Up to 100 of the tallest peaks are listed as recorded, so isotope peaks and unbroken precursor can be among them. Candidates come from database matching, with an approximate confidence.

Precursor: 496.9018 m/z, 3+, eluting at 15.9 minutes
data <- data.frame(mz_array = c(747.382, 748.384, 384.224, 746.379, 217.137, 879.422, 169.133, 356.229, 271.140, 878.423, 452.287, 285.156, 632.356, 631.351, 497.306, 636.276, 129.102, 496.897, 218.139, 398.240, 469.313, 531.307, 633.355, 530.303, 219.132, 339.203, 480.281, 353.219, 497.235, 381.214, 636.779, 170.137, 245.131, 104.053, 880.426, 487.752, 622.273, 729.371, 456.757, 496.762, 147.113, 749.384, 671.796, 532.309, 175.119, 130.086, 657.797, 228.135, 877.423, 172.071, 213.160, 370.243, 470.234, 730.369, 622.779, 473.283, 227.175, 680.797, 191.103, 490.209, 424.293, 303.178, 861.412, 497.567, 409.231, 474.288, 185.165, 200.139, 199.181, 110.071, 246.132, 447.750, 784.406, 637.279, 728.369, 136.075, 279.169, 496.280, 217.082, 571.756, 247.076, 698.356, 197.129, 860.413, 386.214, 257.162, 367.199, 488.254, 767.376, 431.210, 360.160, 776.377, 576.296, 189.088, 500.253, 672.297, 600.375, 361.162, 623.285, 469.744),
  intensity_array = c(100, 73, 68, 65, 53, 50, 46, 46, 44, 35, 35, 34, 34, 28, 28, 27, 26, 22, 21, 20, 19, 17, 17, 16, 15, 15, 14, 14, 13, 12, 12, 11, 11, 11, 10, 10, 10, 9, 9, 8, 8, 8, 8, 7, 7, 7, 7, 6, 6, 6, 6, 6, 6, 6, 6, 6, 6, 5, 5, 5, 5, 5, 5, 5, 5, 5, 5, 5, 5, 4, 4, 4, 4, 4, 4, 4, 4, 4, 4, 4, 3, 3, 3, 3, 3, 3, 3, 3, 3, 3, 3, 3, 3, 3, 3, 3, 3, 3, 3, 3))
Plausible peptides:
1) SRMDFDRAYEAK (90%)
Molecular formula: C63H97N19O21S; Precursor error: +0.6 ppm; Matched intensity: 9%; Backbone bonds with an ion: 4 of 11; Protein: Type III restriction protein res subunit (Amuc_1522, B2ULF6); Residues: 879-890; Species: Akkermansia muciniphila; Neutral mass: 1487.684 Da
Annotation: y1 at 147.113; y8²⁺ at 500.253; b4 at 490.209; b9²⁺ at 571.756; b10²⁺ at 636.276; b11²⁺ at 671.796; y1-H2O at 129.102; y1-NH3 at 130.086; y2-H2O at 200.139; Imm-M at 104.053; Imm-Y at 136.075; b10²⁺ iso1 at 636.779; b10²⁺ iso2 at 637.279; b11²⁺ iso1 at 672.297

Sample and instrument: The sample originates from Akkermansia muciniphila ATCC BAA-835. Experimental condition: strain: MucT (ATCC BAA-835); material: cells; medium: basal medium; treatment: vehicle control; time: 12 h. The protease used was trypsin. The mass spectrometer used was Orbitrap Exploris 480, with HCD as the fragmentation method.